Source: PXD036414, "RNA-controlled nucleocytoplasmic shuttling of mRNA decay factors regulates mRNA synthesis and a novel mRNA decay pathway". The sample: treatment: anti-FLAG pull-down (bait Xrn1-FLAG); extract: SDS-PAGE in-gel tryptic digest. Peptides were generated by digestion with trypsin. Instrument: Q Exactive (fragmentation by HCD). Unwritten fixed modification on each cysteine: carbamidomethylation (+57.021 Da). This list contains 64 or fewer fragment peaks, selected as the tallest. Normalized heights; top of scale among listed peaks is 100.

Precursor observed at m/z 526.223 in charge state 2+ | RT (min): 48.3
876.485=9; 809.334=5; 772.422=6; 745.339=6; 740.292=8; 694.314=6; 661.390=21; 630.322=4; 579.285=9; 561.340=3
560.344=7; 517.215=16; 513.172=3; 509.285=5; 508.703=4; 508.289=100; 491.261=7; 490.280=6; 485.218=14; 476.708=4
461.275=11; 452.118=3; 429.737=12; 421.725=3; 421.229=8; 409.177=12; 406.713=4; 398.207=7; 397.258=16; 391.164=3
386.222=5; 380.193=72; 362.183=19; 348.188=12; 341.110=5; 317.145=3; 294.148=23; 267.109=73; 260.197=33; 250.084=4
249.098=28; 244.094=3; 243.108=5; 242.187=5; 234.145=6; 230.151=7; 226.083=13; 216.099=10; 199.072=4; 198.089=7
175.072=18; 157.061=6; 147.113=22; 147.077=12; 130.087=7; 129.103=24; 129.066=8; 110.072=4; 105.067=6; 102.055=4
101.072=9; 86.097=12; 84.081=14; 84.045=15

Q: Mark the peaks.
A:
ion	m/z
y1 +K	147.113
y2 +M[Oxidation]	294.148
y3 +D	409.177
y5 +GL	579.285
y6 +D	694.314
y7 +D	809.334
b2 +QN	243.108
y1-H2O	129.103
y1-NH3	130.087
y2-CH4SO	230.151
y3-H2O	391.164
y7-CH4SO	745.339
b2-NH3	226.083
b3-NH3	341.110
b7-H2O	740.292
a1	101.072
precursor-H2O++	517.215
Q-NH3 immonium	84.045
K-NH3 immonium	84.081
L/I immonium	86.097

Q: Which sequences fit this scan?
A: QNDDGLDM[Oxidation]K (confidence 99%)
Apparently also in the isolation window: SSSQTVINSK, charge 2, m/z 525.77; its peaks: b2 175.072, y2 234.145, y3 348.188, y4 461.275, y5 560.344, y6 661.390, y8 876.485